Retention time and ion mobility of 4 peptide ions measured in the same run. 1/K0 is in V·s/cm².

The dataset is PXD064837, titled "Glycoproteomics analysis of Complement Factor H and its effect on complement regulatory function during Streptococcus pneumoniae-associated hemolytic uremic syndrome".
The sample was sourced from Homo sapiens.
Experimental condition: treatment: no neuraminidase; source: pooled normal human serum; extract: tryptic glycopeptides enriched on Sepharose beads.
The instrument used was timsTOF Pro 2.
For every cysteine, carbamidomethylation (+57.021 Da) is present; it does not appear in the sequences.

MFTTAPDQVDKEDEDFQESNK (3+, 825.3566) RT 11.2 min; 1/K0 = 0.917
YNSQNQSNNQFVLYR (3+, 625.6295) RT 12.4 min; 1/K0 = 0.874
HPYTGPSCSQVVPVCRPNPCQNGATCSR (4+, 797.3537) RT 9.8 min; 1/K0 = 0.874
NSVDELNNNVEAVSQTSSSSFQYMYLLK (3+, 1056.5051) RT 18.6 min; 1/K0 = 1.048